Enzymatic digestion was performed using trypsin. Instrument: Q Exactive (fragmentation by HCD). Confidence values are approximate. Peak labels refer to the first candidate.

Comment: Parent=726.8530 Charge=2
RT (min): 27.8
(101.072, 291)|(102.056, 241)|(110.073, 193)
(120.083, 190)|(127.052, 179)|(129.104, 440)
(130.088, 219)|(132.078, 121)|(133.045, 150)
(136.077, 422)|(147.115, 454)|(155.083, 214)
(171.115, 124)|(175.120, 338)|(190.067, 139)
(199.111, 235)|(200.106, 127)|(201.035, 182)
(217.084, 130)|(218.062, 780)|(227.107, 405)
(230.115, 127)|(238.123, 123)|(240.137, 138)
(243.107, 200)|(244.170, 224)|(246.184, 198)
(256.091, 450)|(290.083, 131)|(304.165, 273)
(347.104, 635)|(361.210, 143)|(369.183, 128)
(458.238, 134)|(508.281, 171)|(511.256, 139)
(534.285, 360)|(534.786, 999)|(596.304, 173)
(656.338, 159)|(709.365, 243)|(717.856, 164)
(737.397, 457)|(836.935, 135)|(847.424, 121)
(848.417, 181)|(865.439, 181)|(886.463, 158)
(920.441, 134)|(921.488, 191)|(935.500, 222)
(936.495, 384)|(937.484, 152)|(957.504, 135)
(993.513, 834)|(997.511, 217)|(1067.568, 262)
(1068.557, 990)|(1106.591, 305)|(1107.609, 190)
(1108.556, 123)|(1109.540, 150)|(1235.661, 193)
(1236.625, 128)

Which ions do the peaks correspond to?
147.12 -> y1 | 246.18 -> y2 | 361.21 -> y3 | 508.28 -> y4 | 737.40 -> y6 | 865.44 -> y7 | 936.50 -> y8 | 993.51 -> y9 | 1106.59 -> y10 | 1235.66 -> y11 | 218.06 -> b2 | 347.10 -> b3 | 129.10 -> y1-H2O | 130.09 -> y1-NH3 | 847.42 -> y7-H2O | 848.42 -> y7-NH3 | 190.07 -> a2 | 717.86 -> parent-H2O^2 | 101.07 -> imm(Q) | 102.06 -> imm(E) | 120.08 -> imm(F) | 133.05 -> imm(C(cam))

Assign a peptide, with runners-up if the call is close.
GC(+57.02)ELGAQTQFDVK
Conf.: high, 99%

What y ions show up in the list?
y1, y2, y3, y4, y6, y7, y8, y9, y10 and y11.